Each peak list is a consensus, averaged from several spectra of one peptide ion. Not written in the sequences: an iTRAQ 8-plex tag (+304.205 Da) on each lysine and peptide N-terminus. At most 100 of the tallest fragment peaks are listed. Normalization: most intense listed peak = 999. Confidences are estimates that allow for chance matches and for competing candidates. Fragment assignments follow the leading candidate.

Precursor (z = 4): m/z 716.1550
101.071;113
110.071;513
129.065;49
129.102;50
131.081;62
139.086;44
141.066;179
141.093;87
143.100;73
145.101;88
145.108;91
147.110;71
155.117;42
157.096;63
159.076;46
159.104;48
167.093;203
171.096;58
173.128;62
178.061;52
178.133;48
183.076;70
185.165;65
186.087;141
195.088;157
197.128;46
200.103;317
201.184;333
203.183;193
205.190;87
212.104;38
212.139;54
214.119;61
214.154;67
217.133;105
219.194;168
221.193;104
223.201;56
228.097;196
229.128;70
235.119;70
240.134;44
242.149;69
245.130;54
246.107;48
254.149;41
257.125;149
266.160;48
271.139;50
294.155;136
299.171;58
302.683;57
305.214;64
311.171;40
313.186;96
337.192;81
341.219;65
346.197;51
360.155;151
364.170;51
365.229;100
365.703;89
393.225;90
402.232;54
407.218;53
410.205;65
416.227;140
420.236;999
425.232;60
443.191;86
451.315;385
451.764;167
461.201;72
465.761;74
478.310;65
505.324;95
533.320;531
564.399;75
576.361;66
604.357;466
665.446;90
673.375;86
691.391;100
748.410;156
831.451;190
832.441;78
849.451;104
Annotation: y1 at 451.315, y2 at 564.399, y3 at 665.446, b1 at 420.236, b2 at 533.320, b3 at 604.357, b4 at 691.391, b5 at 748.410, b6 at 849.451, b4-H2O at 673.375, b6-H2O at 831.451, a2 at 505.324, a3 at 576.361, int(GGA) at 186.087, int(GAA) at 200.103, int(VGG) at 214.119, int(SGT-H2O) at 228.097, int(SGT) at 246.107, int(GGAA) at 257.125, int(AAQ) at 271.139, int(VGH) at 294.155, int(AQL) at 313.186, int(QLV) at 341.219, int(PFD) at 360.155, int(VVGH) at 393.225, int(PFDT) at 461.201, immonium Q at 101.071, immonium H at 110.071, whole tag at 305.214, b6-H2O M+1 at 832.441
Potential peptides: {"DLASGTVGGAAQLVVGHPFDTIK": "probable"}
Modifications: only the fixed ones
Chemical formula: C114[13C]14H209N33[15N]2O38
Theoretical neutral mass: 2860.5908 Da
Intensity explained: 55%
Source protein: Mitochondrial carnitine/acylcarnitine carrier-like protein (BOU, Q93XM7)
Protein positions: 7-29
Species: Arabidopsis thaliana
Order not shown by the fragments: V7-D20

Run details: Biological source: Arabidopsis thaliana. The technique used to fragment the peptides was HCD.